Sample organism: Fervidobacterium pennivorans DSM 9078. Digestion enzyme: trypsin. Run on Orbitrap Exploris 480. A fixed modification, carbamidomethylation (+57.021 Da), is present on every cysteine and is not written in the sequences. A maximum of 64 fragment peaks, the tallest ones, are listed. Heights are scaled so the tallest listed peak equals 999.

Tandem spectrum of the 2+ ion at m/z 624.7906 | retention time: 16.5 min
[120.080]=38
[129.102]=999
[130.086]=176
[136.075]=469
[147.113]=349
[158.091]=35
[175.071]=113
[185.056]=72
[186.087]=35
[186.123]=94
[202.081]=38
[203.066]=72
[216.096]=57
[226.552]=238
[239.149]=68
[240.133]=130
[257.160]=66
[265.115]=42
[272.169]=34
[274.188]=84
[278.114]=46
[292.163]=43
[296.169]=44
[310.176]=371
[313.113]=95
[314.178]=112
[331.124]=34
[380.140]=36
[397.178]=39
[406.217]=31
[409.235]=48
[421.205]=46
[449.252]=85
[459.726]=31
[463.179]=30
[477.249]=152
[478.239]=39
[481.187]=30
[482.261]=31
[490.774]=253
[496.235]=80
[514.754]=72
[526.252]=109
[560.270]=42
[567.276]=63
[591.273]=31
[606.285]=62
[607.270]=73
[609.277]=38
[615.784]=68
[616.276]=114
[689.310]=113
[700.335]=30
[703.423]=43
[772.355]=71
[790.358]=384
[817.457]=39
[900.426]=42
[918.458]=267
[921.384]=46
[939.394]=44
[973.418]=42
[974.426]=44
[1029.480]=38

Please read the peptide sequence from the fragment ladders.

Neutral precursor mass: 1247.567 Da, from m/z 624.7906 at charge 2+.

y ladder as read from the C-terminus, with water plus a proton (19.018) as the base:
y1 147.113: +128.095 = K
y2 310.176: +163.063 = Y
y4 526.252: +216.076 = a gap that fits D + T, or E + S (order open)
y5 689.310: +163.058 = Y
y6 790.358: +101.048 = T
y7 918.458: +128.100 = K
From the final y ion to the whole peptide (MH+): 330.12 = an open gap

Starting from a proton (1.007), the b series reads from the N-terminus:
b2 203.066: +202.059 = a gap that fits A + M, or D + S (order open)
b3 331.124: +128.058 = Q
b5 560.270: +229.146 = a gap that fits K + T (order open)
b(n) 939.394: +379.124 = an open gap
From the final b ion to the whole peptide (MH+ minus water): 291.17 = a gap that fits K + Y (order open)

So far the sequence reads <202.059>QKTY<216.076>YK, with masses in place of the unread parts.

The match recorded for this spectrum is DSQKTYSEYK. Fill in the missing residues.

DS weighs 202.059, for the gap of 202.059.
SE weighs 216.075, for the gap of 216.076.
Total: 1247.567 Da calculated, 1247.567 Da from the precursor.

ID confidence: 0.99
Peaks accounted for:
ion	m/z
y1	147.113
y2	310.176
y4	526.252
y5	689.310
y6	790.358
y7	918.458
y7++	459.726
y9++	567.276
b2	203.066
b3	331.124
b5	560.270
b8	939.394
y1-H2O	129.102
y1-NH3	130.086
y2-H2O	292.163
y3-H2O	421.205
y6-H2O	772.355
y8-NH3	1029.480
y8-H2O++	514.754
b2-H2O	185.056
b3-H2O	313.113
b7-NH3++	397.178
b8-H2O	921.384
a2	175.071
p-H2O++	615.784
p-NH3++	616.276
internal SQ	216.096
internal QK	257.160
internal TY	265.115
immonium Y	136.075